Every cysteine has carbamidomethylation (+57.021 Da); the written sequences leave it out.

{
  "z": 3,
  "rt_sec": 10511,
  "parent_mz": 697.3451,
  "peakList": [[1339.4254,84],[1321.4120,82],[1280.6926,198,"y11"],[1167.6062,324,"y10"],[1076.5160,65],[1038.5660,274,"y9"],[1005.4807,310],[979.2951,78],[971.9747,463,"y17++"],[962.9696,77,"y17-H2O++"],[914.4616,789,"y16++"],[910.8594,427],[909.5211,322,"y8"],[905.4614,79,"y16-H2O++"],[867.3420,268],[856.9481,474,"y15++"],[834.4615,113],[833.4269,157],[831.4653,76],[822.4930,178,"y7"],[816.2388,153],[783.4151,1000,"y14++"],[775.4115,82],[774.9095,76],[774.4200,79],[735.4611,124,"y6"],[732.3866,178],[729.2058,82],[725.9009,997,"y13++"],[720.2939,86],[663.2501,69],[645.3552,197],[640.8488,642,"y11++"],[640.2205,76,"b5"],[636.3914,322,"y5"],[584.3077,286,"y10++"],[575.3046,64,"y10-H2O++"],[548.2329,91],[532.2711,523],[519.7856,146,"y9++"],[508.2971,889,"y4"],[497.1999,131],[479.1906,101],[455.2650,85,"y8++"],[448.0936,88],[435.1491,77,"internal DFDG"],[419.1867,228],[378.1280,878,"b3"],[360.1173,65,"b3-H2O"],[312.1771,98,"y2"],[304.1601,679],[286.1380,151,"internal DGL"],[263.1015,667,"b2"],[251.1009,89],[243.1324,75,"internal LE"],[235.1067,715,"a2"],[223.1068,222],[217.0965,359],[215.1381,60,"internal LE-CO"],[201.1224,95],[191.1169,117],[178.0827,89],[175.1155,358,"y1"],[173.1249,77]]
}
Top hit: FDDFDGLLEESSVKPVHR
Estimated probability: 0.99
Close rivals: none close
PTMs: none | Formula: C93H140N24O31 | Bonds covered: 15 of 17

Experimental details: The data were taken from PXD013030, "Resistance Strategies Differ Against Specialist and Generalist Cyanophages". Sample details: organism: Synechococcus; treatment: cyanophage infection. Enzymatic digestion was performed using trypsin. Run on Q Exactive, fragmented with HCD.